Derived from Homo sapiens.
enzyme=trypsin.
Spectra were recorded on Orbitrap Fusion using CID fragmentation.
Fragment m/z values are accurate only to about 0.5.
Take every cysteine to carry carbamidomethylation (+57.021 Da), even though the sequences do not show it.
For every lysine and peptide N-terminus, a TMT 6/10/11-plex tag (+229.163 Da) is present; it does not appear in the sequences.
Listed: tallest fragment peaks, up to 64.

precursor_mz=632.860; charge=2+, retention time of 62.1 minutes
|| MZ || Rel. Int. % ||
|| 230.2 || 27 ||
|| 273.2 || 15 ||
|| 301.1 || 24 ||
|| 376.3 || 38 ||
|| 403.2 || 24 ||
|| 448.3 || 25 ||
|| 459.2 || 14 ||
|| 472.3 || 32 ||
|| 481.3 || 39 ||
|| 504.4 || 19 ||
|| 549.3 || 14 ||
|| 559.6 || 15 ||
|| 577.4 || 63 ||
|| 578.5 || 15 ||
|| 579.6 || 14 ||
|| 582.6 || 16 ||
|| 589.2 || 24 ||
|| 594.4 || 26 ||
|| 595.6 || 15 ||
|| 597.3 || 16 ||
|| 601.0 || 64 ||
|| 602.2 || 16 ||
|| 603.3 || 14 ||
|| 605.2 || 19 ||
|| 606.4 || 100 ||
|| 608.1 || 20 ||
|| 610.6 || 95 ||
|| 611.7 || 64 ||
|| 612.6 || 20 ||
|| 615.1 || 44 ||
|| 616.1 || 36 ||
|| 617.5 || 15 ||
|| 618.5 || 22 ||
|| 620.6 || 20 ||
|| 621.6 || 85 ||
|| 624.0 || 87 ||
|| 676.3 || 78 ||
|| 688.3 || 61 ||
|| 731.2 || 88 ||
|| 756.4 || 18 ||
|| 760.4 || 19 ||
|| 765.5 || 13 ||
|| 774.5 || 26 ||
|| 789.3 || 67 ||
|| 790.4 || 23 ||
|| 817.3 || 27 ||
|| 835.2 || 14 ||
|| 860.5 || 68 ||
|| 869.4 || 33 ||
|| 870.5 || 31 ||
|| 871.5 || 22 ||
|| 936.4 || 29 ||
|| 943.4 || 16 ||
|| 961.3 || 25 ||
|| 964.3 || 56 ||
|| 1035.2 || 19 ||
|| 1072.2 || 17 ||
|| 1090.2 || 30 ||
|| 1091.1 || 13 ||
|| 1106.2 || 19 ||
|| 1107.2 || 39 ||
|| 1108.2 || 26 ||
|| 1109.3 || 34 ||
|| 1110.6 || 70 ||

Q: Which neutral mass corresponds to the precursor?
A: Neutral mass = 2 × (m/z − 1.00728) = 1263.705 Da.

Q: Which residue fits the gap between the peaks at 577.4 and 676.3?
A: A residue mass of 99.1, that of valine (V), matches the observed gap of 98.9.

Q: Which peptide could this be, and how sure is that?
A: AFEVIATER
Match confidence: 0.99

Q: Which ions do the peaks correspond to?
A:
- 589.2: y(5)
- 688.3: y(6)
- 817.3: y(7)
- 964.3: y(8)
- 301.1: b(1)
- 448.3: b(2)
- 577.4: b(3)
- 676.3: b(4)
- 789.3: b(5)
- 860.5: b(6)
- 961.3: b(7)
- 459.2: y(4)-NH3
- 943.4: b(7)-H2O
- 273.2: a(1)
- 549.3: a(3)
- 624.0: precursor-H2O 2+
- 578.5: b(3) M+1
- 790.4: b(5) M+1

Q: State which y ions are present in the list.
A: y5, y6, y7 and y8.

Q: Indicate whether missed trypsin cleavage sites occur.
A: There are none.